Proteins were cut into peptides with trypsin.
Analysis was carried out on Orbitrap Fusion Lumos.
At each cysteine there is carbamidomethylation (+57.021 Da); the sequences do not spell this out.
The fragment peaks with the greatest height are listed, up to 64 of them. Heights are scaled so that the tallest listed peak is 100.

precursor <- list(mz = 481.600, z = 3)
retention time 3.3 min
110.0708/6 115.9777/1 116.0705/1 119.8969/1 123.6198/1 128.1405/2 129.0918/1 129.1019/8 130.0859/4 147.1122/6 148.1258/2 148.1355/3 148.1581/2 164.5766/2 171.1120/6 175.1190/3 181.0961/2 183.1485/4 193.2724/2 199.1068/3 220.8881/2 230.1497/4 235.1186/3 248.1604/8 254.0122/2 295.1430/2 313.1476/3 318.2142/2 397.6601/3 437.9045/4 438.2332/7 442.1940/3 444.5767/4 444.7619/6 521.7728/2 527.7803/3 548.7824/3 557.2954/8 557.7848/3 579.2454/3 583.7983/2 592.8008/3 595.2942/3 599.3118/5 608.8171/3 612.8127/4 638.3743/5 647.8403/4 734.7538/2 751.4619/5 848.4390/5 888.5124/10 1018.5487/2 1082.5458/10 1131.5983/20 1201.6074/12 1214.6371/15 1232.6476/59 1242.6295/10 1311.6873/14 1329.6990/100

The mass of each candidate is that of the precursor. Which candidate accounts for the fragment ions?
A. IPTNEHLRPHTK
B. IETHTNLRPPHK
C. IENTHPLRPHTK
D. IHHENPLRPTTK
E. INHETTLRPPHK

Option A: IPTNEHLRPHTK. Matched b and y ions per candidate: 9 for A, 2 for B, 6 for C, 3 for D and 3 for E.

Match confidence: 99%
Interpreted peaks: y1 147.1122 | y2 248.1604 | y5 638.3743 | y6 751.4619 | y7 888.5124 | y7^2+ 444.7619 | y9 1131.5983 | y10 1232.6476 | y11 1329.6990 | y1-18 129.1019 | y1-17 130.0859 | y2-18 230.1497 | y2-17^2+ 116.0705 | y9-18^2+ 557.2954 | y9-17^2+ 557.7848 | y10-18 1214.6371 | y11-18 1311.6873 | a2 183.1485 | int PT-28 171.1120 | int PT-18 181.0961 | int PT 199.1068 | int PH 235.1186 | int PTN 313.1476 | int PTNE 442.1940 | H immonium 110.0708